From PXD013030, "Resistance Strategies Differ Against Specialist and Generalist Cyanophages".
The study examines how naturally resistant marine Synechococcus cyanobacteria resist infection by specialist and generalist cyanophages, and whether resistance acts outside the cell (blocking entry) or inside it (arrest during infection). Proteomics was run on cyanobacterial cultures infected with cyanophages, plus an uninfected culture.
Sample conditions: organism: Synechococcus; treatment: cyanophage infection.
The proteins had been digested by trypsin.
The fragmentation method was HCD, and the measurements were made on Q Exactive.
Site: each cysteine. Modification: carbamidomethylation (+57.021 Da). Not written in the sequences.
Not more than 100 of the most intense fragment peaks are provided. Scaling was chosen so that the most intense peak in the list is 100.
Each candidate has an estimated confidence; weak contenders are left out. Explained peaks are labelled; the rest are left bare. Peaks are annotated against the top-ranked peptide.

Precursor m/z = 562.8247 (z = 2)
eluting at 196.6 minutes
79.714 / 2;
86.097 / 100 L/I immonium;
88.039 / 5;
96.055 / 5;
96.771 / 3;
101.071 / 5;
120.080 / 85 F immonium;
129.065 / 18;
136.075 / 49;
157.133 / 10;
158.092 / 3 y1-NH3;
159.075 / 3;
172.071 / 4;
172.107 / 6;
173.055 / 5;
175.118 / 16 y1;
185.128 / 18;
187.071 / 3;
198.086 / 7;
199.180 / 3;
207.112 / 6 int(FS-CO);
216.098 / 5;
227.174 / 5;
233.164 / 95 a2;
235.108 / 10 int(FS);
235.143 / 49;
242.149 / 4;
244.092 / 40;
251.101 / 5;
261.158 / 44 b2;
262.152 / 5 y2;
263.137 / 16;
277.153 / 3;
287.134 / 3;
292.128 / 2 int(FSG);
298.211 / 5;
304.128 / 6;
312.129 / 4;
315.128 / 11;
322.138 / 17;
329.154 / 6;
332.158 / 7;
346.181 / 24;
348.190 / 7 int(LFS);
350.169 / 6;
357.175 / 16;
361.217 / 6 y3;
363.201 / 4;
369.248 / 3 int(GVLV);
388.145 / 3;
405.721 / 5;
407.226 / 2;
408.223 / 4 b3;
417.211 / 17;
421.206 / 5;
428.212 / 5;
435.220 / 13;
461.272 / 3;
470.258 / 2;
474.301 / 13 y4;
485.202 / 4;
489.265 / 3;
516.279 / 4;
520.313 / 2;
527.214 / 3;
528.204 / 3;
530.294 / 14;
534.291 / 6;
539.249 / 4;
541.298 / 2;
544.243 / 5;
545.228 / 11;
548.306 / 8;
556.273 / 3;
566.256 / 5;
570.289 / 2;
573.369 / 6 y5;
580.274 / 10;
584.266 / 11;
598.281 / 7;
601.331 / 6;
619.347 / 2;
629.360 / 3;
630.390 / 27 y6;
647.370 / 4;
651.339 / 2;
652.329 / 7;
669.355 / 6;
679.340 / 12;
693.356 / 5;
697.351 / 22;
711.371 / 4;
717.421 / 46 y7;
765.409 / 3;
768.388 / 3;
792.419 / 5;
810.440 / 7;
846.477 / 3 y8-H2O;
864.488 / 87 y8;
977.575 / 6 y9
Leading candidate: FLFSGVLVSR, probability 0.99
Chemical formula: C54H85N13O13 | Calculated mass: 1123.6390 Da | Precursor error: -3.7 ppm | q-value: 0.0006 | Specificity: one end was not made by the enzyme | Residues whose order the peaks leave open: none